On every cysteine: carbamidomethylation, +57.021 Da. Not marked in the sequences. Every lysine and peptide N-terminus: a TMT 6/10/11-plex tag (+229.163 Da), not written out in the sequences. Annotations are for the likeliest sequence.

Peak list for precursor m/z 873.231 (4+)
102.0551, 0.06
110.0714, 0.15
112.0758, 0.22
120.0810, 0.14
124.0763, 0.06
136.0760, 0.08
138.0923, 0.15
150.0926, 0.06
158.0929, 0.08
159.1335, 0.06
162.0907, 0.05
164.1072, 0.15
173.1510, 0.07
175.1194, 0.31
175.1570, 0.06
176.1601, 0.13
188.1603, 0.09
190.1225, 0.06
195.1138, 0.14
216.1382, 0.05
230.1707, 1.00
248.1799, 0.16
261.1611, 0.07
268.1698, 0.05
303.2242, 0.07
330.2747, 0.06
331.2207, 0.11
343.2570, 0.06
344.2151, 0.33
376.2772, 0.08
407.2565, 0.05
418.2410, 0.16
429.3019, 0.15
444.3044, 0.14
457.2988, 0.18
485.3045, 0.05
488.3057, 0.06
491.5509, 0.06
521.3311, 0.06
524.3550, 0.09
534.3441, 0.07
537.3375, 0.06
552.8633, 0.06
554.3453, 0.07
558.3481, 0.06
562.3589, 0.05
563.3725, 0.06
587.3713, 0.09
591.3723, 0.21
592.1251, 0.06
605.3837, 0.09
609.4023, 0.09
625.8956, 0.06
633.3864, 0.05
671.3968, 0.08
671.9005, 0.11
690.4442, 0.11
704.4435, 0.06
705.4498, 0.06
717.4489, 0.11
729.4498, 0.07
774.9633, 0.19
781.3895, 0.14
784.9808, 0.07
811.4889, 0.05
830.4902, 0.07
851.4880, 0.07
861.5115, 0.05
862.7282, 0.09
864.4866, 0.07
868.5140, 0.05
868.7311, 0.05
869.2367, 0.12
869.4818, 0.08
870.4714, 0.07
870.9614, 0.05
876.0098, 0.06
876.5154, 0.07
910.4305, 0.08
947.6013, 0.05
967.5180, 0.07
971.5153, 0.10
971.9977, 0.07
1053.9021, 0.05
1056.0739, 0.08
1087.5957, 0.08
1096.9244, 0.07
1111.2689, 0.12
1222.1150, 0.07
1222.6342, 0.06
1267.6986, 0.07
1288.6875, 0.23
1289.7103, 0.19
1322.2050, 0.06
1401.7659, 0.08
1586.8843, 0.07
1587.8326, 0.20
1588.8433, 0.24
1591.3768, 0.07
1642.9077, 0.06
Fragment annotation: 175.1194 (y1+); 418.2410 (y4+); 781.3895 (y7+); 910.4305 (y8+); 1267.6986 (y9+); 870.4714 (y13++); 971.5153 (y15++); 1222.1150 (y20++); 1053.9021 (y24+++); 331.2207 (b1+); 444.3044 (b2+); 591.3723 (b3+); 690.4442 (b4+); 524.3550 (b5++); 552.8633 (b6++); 609.4023 (b7++); 717.4489 (b9++); 774.9633 (b10++); 876.0098 (b12++); 158.0929 (y1-NH3+); 303.2242 (a1+); 563.3725 (a3+); 868.7311 (parent-H2O++++); 102.0551 (imm(E)); 120.0810 (imm(F)); 230.1707 (cleaved tag); 876.5154 (b12++ isotope)
Call: TLFVKGLSEDTTEETLKESFEGSVR [secure, 99%]
Elemental formula: C146[13C]12H256N33[15N]3O51
Theoretical neutral mass: 3488.8859 Da
Cleavages seen: 15 of 24
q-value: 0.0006
Taxon: Mus musculus
Order not shown by the fragments: S8-E9, E13-L16, S19-E21, G22-V24

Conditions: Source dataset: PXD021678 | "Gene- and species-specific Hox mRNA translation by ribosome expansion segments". Organism(s): Mus musculus. Peptides were generated by digestion with trypsin. Spectra were acquired by HCD fragmentation; the instrument was LTQ Orbitrap Elite.